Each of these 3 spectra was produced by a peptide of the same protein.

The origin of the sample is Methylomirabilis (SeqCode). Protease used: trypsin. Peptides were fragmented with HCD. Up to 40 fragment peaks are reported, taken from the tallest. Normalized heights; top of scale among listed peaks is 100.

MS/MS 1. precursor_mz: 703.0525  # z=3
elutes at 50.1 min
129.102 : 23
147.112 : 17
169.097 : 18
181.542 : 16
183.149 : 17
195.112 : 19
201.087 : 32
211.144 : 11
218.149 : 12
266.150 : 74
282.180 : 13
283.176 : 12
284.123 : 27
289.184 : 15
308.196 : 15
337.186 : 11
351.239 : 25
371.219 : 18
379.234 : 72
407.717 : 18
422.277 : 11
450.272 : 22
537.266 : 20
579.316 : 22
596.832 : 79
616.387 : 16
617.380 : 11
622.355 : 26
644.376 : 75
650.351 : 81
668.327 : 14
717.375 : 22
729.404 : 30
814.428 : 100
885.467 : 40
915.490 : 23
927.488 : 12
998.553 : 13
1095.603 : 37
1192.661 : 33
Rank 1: AEAPPALPPAPPLAPGELEAAK
How sure: very high, 99%
Marked peaks: y1-H2O = 129.102 | y1 = 147.112 | internal-AP = 169.097 | internal-LP-CO = 183.149 | internal-PP = 195.112 | b2 = 201.087 | internal-LP = 211.144 | y2 = 218.149 | internal-APP = 266.150 | internal-PAL = 282.180 | internal-PGE = 284.123 | y3 = 289.184 | internal-LPP = 308.196 | internal-APPA = 337.186 | internal-PPAL = 379.234 | y8²⁺ = 407.717 | b6 = 537.266 | y12²⁺ = 596.832 | a7 = 622.355 | b7 = 650.351 | y7 = 717.375 | y15²⁺ = 729.404 | y8 = 814.428 | y9 = 885.467 | b10 = 915.490 | y10 = 998.553 | y11 = 1095.603 | y12 = 1192.661

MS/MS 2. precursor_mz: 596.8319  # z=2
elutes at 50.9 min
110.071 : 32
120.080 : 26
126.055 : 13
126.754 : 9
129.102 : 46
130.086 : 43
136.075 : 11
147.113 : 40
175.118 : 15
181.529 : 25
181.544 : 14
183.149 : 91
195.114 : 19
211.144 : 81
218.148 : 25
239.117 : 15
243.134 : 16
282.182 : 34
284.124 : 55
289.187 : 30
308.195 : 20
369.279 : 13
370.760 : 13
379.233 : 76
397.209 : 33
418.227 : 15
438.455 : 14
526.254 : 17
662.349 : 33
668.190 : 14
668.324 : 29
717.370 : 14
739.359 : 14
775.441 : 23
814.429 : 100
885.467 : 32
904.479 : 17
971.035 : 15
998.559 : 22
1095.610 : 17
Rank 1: PPLAPGELEAAK
How sure: very high, 99%
Marked peaks: y1-H2O = 129.102 | y1-NH3 = 130.086 | y1 = 147.113 | internal-PL-CO = 183.149 | b2 = 195.114 | internal-PL = 211.144 | y2 = 218.148 | internal-EL = 243.134 | internal-PLA = 282.182 | internal-PGE = 284.124 | y3 = 289.187 | b3 = 308.195 | b4 = 379.233 | internal-PGEL = 397.209 | y4 = 418.227 | internal-PGELE = 526.254 | b7 = 662.349 | y7 = 717.370 | b8 = 775.441 | y8 = 814.429 | y9 = 885.467 | b9 = 904.479 | y10 = 998.559 | y11 = 1095.610

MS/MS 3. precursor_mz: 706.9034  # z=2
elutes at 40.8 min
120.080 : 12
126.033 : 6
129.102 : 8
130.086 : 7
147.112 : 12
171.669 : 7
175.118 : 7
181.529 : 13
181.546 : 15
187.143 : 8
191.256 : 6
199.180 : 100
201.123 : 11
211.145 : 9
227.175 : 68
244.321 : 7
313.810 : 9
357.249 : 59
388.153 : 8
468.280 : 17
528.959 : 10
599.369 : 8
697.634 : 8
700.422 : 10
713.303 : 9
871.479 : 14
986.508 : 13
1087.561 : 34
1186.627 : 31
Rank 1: IIVTDGNTLEPLK
How sure: very high, 99%
Marked peaks: y1-H2O = 129.102 | y1-NH3 = 130.086 | y1 = 147.112 | a2 = 199.180 | internal-VT = 201.123 | internal-PL = 211.145 | b2 = 227.175 | y3 = 357.249 | y4-H2O = 468.280 | y5 = 599.369 | y6 = 700.422 | y8 = 871.479 | y9 = 986.508 | y10 = 1087.561 | y11 = 1186.627

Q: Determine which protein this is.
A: Nitrite reductase, cytochrome cd1 type (nirS, D5MIV5, Methylomirabilis oxygeniifera).

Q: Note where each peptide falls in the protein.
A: AEAPPALPPAPPLAPGELEAAK (25-46), PPLAPGELEAAK (35-46), IIVTDGNTLEPLK (260-272).

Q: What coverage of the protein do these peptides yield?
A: 35 out of 546 residues (6%).